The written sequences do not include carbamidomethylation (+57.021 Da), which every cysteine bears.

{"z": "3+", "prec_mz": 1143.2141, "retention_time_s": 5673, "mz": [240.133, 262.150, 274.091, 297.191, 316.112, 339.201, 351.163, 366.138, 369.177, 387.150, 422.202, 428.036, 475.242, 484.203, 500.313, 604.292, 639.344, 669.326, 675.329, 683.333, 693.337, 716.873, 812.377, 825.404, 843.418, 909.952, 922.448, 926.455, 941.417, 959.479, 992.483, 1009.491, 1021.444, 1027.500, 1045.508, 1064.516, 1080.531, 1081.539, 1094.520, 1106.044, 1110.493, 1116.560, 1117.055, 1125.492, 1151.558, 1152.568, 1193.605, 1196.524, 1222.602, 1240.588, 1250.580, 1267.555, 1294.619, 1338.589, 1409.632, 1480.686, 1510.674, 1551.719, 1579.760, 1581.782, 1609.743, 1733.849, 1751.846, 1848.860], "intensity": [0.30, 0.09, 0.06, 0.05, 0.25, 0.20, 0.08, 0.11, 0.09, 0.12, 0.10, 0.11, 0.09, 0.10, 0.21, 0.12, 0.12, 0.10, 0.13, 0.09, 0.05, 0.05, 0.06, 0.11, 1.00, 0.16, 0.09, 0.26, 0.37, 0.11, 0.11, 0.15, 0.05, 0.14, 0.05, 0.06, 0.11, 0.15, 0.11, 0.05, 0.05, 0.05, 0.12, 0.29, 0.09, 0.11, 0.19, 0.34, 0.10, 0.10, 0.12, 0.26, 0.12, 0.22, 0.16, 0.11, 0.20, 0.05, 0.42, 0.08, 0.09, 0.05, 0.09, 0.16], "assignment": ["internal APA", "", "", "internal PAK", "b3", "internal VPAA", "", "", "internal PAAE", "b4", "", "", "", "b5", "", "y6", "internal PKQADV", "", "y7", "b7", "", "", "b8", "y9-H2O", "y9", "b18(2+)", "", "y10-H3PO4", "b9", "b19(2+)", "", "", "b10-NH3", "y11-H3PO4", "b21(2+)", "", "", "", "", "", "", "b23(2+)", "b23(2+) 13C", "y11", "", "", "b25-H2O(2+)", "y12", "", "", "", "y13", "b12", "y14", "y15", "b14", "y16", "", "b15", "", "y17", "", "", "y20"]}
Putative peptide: AEDAPAKEEPKQADVPAAVTAAAATT[Phospho]PAAEDAAAK
Confidence: 0.95
Mods: phosphorylation on T26; Chemical formula: C142H232N39O57P; Calculated monoisotopic mass: 3426.6192 Da; Precursor mass error: +0.4 ppm; Share of listed intensity explained: 71%; Backbone bonds with an ion: 19 of 34; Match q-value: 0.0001; Precursor neutral mass: 3426.620 Da

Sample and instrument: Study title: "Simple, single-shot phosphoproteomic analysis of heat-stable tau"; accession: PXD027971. Species in the dataset: Macaca mulatta and Rattus norvegicus. Sample details: material: dorsolateral prefrontal cortex; time: 28.6 years of age; age group: aged; extract: heat-stable fraction, TiO2 phosphopeptide enrichment. Digestion was done with trypsin. The measurements were made on Q Exactive.